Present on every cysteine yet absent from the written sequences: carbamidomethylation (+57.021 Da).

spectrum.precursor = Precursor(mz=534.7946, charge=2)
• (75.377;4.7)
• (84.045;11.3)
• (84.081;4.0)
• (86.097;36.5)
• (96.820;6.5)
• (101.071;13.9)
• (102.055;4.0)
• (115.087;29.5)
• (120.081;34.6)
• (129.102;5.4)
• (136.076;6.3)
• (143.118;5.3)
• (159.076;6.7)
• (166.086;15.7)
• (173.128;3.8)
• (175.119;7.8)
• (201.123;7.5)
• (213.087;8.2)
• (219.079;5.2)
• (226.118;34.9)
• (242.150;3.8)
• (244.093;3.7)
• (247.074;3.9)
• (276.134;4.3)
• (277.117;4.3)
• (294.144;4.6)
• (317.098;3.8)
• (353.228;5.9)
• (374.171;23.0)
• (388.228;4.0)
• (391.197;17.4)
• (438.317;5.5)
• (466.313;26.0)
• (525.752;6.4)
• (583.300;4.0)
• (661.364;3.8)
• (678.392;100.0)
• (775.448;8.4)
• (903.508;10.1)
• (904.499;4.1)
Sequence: RPVLPDPQF, 99%
Chemical formula: C50H77N13O13
Precursor error: -1.6 ppm
Matched intensity: 75%
Observed mass: 1067.575 Da
Interpreted peaks:
m/z 166.086: y1
m/z 294.144: y2
m/z 391.197: y3
m/z 353.228: b3
m/z 466.313: b4
m/z 678.392: b6
m/z 775.448: b7
m/z 388.228: b7++
m/z 903.508: b8
m/z 276.134: y2-H2O
m/z 277.117: y2-NH3
m/z 374.171: y3-NH3
m/z 661.364: b6-NH3
m/z 438.317: a4
m/z 213.087: int PD
m/z 226.118: int PQ
m/z 84.045: Q-NH3 immonium
m/z 86.097: L/I immonium
m/z 101.071: Q immonium
m/z 120.081: F immonium

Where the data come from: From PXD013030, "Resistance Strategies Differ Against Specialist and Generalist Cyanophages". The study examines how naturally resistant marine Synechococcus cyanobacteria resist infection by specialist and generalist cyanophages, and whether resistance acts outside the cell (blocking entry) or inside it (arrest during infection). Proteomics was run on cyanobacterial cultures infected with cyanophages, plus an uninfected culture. Experimental condition: organism: Synechococcus; treatment: cyanophage infection. Protease for the digest: trypsin. Instrument used: Q Exactive. Fragmentation used: HCD.